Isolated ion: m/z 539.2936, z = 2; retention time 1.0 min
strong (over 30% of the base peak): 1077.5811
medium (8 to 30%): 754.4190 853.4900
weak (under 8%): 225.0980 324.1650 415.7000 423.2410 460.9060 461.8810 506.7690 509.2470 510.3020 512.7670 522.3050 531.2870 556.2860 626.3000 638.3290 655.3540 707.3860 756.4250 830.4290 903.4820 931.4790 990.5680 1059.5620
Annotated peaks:
556.2860  y5
655.3540  y6 +V
754.4190  y7 +V
853.4900  y8 +V
225.0980  b2 +SH
324.1650  b3 +V
423.2410  b4 +V
522.3050  b5 +V
830.4290  b8 +NGH
931.4790  b9 +T
638.3290  y6-NH3
903.4820  a9
1077.5811  precursor
Best candidate: SHVVVNGHTK
Assignment confidence: high
Also possible: none close
Mods: none | Molecular formula: C46H76N16O14 | Precursor mass error: -0.0 ppm | Bond coverage: 6 of 9 | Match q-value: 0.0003 | Species: Escherichia coli

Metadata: The specimen is from Escherichia coli. The study examines whether an unusual prolyl-tRNA synthetase isoform (ProRSx) and its tRNA (tRNAProA), found mainly in plant-pathogenic Streptomyces, let cells read GCU alanine codons as proline. A GFP-mCherry reporter protein was purified from Escherichia coli and analysed by mass spectrometry to detect Ala→Pro substitutions. Conditions of this sample: material: affinity-purified GFP-mCherry reporter protein; extract: trypsin and chymotrypsin digest. Protein digestion was performed with trypsin. These spectra were measured on timsTOF Pro.